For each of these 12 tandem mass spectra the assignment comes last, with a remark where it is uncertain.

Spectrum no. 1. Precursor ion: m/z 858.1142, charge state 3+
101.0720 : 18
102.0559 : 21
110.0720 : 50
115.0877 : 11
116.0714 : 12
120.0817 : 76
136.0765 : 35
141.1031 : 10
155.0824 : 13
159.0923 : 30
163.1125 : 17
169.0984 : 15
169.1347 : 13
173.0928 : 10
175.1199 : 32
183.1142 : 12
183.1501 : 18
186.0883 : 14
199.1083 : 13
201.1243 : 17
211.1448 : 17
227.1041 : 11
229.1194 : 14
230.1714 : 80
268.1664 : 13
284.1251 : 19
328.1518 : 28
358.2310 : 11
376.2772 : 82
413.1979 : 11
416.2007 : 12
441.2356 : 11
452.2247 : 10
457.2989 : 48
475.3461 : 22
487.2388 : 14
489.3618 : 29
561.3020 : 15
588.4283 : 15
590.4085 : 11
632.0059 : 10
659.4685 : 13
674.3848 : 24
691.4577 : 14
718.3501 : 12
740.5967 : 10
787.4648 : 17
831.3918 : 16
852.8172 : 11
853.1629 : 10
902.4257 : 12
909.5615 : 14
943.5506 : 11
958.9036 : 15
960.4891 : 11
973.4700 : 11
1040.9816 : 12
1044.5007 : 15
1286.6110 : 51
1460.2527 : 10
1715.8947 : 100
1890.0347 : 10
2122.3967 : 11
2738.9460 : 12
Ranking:
1. (tmt)-DEVEEAAANQFASAFATTLK(tmt) at M+1, probability 98%
Annotation: 101.0720 [Q immonium] | 102.0559 [E immonium] | 120.0817 [F immonium] | 230.1714 [whole tag] | 376.2772 [y1] | 489.3618 [y2] | 590.4085 [y3] | 691.4577 [y4] | 831.3918 [b5] | 902.4257 [b6] | 909.5615 [y6] | 973.4700 [b7] | 1044.5007 [b8] | 1286.6110 [b10]

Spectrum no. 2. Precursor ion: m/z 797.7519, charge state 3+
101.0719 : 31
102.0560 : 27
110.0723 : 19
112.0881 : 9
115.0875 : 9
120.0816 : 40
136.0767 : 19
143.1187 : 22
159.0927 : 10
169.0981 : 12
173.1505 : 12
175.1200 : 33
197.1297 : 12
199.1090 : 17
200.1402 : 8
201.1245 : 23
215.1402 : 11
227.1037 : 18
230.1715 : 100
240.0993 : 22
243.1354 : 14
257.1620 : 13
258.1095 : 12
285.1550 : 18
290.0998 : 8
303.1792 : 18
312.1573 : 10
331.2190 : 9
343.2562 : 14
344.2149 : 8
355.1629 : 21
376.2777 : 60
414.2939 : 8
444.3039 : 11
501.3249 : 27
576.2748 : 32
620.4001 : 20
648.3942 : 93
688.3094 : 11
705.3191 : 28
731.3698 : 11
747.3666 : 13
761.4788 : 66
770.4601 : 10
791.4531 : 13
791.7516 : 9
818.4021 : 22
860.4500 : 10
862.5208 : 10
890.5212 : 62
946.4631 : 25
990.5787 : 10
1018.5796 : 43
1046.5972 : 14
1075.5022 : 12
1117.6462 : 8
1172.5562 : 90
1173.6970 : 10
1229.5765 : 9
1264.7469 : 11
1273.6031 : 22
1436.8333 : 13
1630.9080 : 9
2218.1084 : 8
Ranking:
1. (tmt)-TIGFLEQVTPEQLEGSEQR at M+1, probability 99%
Annotation: 101.0719 [Q immonium] | 102.0560 [E immonium] | 112.0881 [R-NH3 immonium] | 120.0816 [F immonium] | 175.1200 [y1] | 199.1090 [TP internal] | 201.1245 [VT internal] | 215.1402 [LE-CO internal] | 227.1037 [PE internal] | 230.1715 [whole tag] | 240.0993 [EQ-H2O internal] | 243.1354 [LE internal] | 258.1095 [EQ internal] | 303.1792 [y2] | 331.2190 [b1] | 355.1629 [PEQ internal] | 444.3039 [b2] | 501.3249 [b3] | 576.2748 [y5] | 620.4001 [a4] | 648.3942 [b4] | 705.3191 [y6] | 761.4788 [b5] | 791.7516 [parent-NH3+++] | 818.4021 [y7] | 862.5208 [a6] | 890.5212 [b6] | 946.4631 [y8] | 990.5787 [a7] | 1018.5796 [b7] | 1075.5022 [y9] | 1117.6462 [b8] | 1172.5562 [y10] | 1273.6031 [y11]

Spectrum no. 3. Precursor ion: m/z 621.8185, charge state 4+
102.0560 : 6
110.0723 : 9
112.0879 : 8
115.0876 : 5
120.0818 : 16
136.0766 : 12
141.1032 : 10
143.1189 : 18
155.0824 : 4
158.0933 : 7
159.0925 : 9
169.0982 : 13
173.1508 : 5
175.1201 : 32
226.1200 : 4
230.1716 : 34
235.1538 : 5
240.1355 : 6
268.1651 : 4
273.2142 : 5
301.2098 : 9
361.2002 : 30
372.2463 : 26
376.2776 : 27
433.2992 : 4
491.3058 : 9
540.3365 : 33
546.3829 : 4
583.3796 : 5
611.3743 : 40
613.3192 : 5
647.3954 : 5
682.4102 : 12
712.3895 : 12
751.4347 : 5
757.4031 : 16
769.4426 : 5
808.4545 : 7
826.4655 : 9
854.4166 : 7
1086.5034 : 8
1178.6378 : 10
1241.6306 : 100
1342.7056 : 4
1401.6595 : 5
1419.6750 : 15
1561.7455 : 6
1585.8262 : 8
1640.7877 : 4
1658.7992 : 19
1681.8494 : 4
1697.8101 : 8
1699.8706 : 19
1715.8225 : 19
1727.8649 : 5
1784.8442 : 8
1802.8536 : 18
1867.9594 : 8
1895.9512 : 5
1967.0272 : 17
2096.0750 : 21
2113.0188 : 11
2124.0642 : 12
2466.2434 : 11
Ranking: no reliable match

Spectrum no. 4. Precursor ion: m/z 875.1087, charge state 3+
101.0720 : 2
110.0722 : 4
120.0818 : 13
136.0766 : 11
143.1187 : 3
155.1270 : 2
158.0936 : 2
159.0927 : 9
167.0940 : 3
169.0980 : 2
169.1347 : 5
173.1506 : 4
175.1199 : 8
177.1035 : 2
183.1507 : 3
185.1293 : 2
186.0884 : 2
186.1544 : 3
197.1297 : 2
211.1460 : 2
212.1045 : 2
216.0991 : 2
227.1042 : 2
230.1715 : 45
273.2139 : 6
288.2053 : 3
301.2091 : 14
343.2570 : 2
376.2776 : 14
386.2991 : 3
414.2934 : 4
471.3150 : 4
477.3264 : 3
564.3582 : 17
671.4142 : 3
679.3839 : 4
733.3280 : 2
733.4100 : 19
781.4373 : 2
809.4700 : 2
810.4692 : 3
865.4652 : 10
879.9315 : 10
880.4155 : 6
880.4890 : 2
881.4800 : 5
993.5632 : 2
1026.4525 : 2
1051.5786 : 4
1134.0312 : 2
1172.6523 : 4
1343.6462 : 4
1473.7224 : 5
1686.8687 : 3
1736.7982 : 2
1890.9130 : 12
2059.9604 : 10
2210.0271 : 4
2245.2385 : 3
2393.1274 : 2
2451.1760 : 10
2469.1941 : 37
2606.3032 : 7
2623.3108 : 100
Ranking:
1. (tmt)-ALGFDFIASEGNVADWDSTK(tmt), carrying a sodium ion in place of a proton (+21.982 Da) at an undetermined site, probability 90%
Annotation: 120.0818 [F immonium] | 159.0927 [W immonium] | 230.1715 [whole tag] | 273.2139 [a1] | 301.2091 [b1] | 376.2776 [y1] | 386.2991 [a2] | 414.2934 [b2] | 471.3150 [b3] | 477.3264 [y2] | 564.3582 [y3] | 679.3839 [y4] | 733.4100 [b5] | 865.4652 [y5] | 880.4890 [b6] | 993.5632 [b7] | 1473.7224 [b12] | 1890.9130 [y15] | 2059.9604 [b17] | 2210.0271 [y18] | 2623.3108 [parent]

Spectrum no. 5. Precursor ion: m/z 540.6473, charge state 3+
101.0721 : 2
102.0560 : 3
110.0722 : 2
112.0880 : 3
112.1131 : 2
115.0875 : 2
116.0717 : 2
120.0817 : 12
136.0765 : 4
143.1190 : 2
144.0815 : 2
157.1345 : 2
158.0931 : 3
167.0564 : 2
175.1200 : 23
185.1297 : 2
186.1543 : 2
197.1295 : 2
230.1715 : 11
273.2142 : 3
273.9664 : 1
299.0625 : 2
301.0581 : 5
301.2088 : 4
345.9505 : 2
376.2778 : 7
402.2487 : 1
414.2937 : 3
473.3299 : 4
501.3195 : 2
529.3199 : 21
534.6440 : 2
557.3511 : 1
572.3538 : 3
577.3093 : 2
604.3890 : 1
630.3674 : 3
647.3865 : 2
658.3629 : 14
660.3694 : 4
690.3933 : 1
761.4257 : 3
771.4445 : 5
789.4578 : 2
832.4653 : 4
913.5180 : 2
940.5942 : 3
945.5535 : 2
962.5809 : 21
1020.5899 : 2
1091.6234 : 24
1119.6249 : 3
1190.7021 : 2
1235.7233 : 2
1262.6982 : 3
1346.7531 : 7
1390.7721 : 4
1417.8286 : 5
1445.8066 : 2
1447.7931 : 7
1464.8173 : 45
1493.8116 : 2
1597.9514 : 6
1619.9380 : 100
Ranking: no reliable match

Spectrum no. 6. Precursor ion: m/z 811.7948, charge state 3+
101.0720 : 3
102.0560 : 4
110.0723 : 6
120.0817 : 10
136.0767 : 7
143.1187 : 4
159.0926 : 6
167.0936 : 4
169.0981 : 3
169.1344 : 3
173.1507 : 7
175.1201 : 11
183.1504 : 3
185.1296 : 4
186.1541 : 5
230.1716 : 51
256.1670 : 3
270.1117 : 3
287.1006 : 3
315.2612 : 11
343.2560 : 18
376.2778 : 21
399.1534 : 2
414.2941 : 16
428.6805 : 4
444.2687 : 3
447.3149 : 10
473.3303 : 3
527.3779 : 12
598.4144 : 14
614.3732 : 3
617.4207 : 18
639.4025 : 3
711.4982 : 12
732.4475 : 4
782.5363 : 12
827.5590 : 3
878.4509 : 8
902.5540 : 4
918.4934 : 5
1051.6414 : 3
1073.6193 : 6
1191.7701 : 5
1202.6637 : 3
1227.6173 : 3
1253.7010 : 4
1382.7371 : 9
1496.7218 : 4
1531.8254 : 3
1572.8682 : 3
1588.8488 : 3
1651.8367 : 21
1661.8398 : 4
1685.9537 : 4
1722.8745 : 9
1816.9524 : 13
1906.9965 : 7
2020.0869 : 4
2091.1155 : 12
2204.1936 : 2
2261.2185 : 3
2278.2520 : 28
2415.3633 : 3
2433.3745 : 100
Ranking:
1. (tmt)-IALALAPGDEVTEGLDGLAK(tmt) with a sodium ion in place of a proton (+21.982 Da); the site is not settled, probability 90%
Annotation: 102.0560 [E immonium] | 169.0981 [AP internal] | 185.1296 [AL internal] | 230.1716 [whole tag] | 256.1670 [ALA internal] | 270.1117 [PGD internal] | 315.2612 [a1] | 343.2560 [b1] | 376.2778 [y1] | 399.1534 [PGDE internal] | 414.2941 [b2] | 447.3149 [y2] | 527.3779 [b3] | 598.4144 [b4] | 617.4207 [y4] | 711.4982 [b5] | 732.4475 [y5] | 782.5363 [b6] | 902.5540 [y7] | 918.4934 [y16++] | 1051.6414 [b9] | 1253.7010 [y10] | 1382.7371 [y11] | 1531.8254 [b13] | 1588.8488 [b14] | 1651.8367 [y14] | 1722.8745 [y15] | 1816.9524 [b16] | 1906.9965 [y17] | 2020.0869 [y18] | 2091.1155 [y19] | 2433.3745 [parent]

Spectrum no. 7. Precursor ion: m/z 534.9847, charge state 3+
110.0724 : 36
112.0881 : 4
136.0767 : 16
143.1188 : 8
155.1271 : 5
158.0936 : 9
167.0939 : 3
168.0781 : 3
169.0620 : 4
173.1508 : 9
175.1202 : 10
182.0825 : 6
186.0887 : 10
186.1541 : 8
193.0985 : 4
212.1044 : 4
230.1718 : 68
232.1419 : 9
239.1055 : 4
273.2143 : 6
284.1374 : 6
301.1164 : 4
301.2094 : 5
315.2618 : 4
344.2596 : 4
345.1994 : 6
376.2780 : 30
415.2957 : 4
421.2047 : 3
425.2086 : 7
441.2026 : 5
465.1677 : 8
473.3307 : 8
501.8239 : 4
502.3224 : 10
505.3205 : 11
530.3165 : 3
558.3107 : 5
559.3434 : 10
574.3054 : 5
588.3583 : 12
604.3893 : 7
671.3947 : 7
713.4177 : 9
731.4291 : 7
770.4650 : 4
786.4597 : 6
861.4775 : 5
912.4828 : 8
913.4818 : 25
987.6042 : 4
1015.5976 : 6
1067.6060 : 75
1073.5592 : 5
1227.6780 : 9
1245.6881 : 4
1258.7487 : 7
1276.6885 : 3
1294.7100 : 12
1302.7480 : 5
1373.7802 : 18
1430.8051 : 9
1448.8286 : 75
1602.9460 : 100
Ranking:
1. (tmt)-AGNEGK(tmt)PDK(tmt), probability 30%
2. anything else, probability 70%
Annotation: 230.1718 [whole tag] | 273.2143 [a1] | 301.2094 [b1] | 376.2780 [y1] | 501.8239 [y5++] | 588.3583 [y3] | 987.6042 [a6] | 1015.5976 [b6] | 1227.6780 [b8] | 1302.7480 [y8] | 1602.9460 [parent]

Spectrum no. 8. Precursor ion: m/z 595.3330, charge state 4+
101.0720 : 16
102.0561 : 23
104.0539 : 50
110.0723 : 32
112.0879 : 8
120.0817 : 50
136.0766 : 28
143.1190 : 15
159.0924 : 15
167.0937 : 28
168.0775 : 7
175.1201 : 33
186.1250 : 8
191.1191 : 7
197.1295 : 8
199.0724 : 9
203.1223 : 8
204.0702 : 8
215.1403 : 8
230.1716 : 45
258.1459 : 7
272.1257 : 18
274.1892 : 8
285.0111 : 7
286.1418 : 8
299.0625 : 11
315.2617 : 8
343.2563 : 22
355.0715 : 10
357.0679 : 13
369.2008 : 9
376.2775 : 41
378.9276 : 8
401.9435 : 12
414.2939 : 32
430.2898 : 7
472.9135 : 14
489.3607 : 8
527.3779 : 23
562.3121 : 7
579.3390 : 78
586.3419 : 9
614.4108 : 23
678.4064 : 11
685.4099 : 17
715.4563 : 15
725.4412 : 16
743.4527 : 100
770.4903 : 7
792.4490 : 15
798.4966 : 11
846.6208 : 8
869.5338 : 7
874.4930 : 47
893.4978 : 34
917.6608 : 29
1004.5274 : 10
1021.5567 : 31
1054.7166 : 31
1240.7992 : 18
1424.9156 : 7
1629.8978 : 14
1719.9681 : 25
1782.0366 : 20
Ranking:
1. (tmt)-IALSEMVVDGIQTNVPLH(cam)R, probability 90%
Annotation: 101.0720 [Q immonium] | 102.0561 [E immonium] | 104.0539 [M immonium] | 110.0723 [H immonium] | 112.0879 [R-NH3 immonium] | 175.1201 [y1] | 197.1295 [VP internal] | 230.1716 [whole tag] | 272.1257 [VDG internal] | 286.1418 [DGI internal] | 315.2617 [a1] | 343.2563 [b1] | 369.2008 [y2] | 414.2939 [b2] | 527.3779 [b3] | 562.3121 [y4-NH3] | 579.3390 [y4] | 614.4108 [b4] | 678.4064 [y5] | 715.4563 [a5] | 725.4412 [b5-H2O] | 743.4527 [b5] | 792.4490 [y6] | 874.4930 [b6] | 893.4978 [y7] | 1004.5274 [y8-NH3] | 1021.5567 [y8]

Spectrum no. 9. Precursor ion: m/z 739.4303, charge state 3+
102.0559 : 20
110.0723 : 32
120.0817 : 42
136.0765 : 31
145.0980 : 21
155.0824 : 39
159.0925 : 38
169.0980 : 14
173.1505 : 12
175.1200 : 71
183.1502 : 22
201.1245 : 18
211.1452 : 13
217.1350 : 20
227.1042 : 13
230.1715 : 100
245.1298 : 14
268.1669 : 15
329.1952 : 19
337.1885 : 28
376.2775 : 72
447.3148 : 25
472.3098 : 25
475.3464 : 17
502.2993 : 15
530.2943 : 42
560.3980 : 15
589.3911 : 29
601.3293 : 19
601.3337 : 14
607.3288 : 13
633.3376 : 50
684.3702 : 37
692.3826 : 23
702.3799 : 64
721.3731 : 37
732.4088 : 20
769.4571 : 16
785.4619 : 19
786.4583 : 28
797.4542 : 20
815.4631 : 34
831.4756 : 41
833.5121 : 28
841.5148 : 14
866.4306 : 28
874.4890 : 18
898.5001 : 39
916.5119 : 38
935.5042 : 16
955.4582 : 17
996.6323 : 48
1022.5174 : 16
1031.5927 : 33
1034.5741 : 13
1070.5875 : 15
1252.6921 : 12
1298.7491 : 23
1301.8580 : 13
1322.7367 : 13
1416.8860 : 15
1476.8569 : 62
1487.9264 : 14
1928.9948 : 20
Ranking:
1. (tmt)-YHATLTPGLSIVVPFVDR at M+2, probability 90%
Annotation: 110.0723 [H immonium] | 120.0817 [F immonium] | 136.0765 [Y immonium] | 175.1200 [y1] | 230.1715 [whole tag] | 268.1669 [PGL internal] | 502.2993 [a2] | 530.2943 [b2] | 601.3293 [b3] | 633.3376 [y5] | 684.3702 [b4-H2O] | 702.3799 [b4] | 732.4088 [y6] | 797.4542 [b5-H2O] | 815.4631 [b5] | 831.4756 [y7] | 898.5001 [b6-H2O] | 916.5119 [b6] | 1031.5927 [y9] | 1070.5875 [b8] | 1252.6921 [b10-H2O] | 1298.7491 [y12]

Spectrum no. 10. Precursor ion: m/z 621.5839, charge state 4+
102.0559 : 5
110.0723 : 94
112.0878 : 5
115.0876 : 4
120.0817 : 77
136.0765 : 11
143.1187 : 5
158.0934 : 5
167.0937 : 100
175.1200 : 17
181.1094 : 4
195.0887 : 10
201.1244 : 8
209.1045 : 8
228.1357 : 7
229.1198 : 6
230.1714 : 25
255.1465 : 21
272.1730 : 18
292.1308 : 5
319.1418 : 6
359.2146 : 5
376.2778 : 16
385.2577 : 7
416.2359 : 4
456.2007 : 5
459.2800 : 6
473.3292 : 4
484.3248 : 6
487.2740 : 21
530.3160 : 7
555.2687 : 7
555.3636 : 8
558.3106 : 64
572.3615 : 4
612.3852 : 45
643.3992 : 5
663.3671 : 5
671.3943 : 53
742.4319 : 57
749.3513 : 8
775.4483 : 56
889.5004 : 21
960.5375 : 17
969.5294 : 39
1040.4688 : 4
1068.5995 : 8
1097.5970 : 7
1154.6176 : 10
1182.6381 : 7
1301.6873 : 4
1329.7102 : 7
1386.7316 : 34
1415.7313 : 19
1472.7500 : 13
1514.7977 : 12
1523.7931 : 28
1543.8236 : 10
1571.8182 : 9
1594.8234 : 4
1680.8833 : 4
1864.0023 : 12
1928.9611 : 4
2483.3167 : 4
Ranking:
1. (tmt)-EGAALAFAHGFNVH(cam)YGAVIPR, probability 90%
Annotation: 102.0559 [E immonium] | 110.0723 [H immonium] | 112.0878 [R-NH3 immonium] | 120.0817 [F immonium] | 136.0765 [Y immonium] | 158.0934 [y1-NH3] | 167.0937 [HG-CO internal] | 175.1200 [y1] | 181.1094 [AH-CO internal] | 195.0887 [HG internal] | 209.1045 [AH internal] | 228.1357 [GAV internal] | 230.1714 [whole tag] | 255.1465 [y2-NH3] | 272.1730 [y2] | 292.1308 [YGA internal] | 319.1418 [GFN internal] | 359.2146 [b1] | 385.2577 [y3] | 416.2359 [b2] | 456.2007 [HGFN internal] | 459.2800 [a3] | 484.3248 [y4] | 487.2740 [b3] | 530.3160 [a4] | 555.2687 [FNVH(cam) internal] | 555.3636 [y5] | 558.3106 [b4] | 612.3852 [y6] | 643.3992 [a5] | 671.3943 [b5] | 742.4319 [b6] | 775.4483 [y7] | 889.5004 [b7] | 960.5375 [b8] | 969.5294 [y8] | 1068.5995 [y9] | 1097.5970 [b9] | 1154.6176 [b10] | 1182.6381 [y10] | 1301.6873 [b11] | 1329.7102 [y11] | 1386.7316 [y12] | 1415.7313 [b12] | 1514.7977 [b13] | 1523.7931 [y13] | 1594.8234 [y14] | 1928.9611 [b16] | 2483.3167 [parent]

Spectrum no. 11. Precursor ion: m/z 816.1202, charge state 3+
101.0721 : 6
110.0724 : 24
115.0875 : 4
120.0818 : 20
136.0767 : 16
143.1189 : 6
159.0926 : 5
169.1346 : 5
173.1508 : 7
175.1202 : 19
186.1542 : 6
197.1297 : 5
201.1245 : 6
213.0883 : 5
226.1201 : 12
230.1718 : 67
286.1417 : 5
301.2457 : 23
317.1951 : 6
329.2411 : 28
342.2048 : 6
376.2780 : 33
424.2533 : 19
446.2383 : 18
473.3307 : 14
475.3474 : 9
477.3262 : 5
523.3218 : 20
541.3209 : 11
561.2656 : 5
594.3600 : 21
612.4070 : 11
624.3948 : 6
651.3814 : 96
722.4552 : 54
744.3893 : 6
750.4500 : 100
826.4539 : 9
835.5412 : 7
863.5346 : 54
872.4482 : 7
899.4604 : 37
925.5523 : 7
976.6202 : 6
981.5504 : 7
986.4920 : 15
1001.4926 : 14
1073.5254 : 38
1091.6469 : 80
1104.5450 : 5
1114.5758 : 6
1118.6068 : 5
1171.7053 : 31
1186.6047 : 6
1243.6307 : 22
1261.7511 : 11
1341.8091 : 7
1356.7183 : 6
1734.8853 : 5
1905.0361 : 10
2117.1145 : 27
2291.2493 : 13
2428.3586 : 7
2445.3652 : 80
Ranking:
1. (tmt)-EAWQQELVLHDELFTK(tmt) at M+2, probability 90%
Annotation: 101.0721 [Q immonium] | 110.0724 [H immonium] | 120.0818 [F immonium] | 159.0926 [W immonium] | 230.1718 [whole tag] | 376.2780 [y1] | 477.3262 [y2] | 624.3948 [y3] | 744.3893 [b4] | 872.4482 [b5] | 981.5504 [y6] | 1001.4926 [b6] | 1114.5758 [b7] | 1118.6068 [y7]

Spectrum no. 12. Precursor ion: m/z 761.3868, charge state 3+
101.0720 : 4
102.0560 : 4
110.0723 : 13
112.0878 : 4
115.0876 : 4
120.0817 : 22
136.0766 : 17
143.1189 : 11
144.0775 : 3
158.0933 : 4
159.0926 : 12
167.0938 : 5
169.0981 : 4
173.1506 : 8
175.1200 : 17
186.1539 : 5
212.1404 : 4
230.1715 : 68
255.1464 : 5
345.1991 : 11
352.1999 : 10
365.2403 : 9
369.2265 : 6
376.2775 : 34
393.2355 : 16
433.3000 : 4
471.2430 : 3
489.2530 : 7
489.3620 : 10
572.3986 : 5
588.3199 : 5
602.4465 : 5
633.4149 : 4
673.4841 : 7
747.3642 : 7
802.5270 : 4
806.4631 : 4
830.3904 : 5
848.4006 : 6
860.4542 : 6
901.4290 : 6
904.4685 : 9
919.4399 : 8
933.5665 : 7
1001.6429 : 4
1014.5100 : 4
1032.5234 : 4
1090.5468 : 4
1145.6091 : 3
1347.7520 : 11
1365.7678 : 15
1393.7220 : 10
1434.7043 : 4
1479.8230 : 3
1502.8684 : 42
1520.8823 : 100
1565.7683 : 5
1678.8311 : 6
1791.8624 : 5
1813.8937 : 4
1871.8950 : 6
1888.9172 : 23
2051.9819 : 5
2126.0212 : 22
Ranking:
1. (tmt)-YPPEGDRFWGPFYAPPR at M+1, probability 99%
Annotation: 102.0560 [E immonium] | 112.0878 [R-NH3 immonium] | 120.0817 [F immonium] | 136.0766 [Y immonium] | 158.0933 [y1-NH3] | 159.0926 [W immonium] | 175.1200 [y1] | 230.1715 [whole tag] | 255.1464 [y2-NH3] | 352.1999 [y3-NH3] | 365.2403 [a1] | 369.2265 [y3] | 393.2355 [b1] | 904.4685 [y8] | 1090.5468 [y9] | 1393.7220 [y11] | 1434.7043 [b10] | 1565.7683 [y13] | 1678.8311 [b12] | 1791.8624 [y15] | 1871.8950 [y16-NH3] | 1888.9172 [y16]

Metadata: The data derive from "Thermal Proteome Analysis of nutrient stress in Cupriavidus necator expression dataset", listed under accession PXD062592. Sample from Cupriavidus necator H16. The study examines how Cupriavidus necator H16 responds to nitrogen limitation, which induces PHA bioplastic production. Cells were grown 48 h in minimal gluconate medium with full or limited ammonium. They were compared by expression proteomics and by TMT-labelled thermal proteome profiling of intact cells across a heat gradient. The sample was digested using trypsin. Tandem mass spectra were obtained on Q Exactive. Charge deconvolution was applied to those fragments whose charge was readable.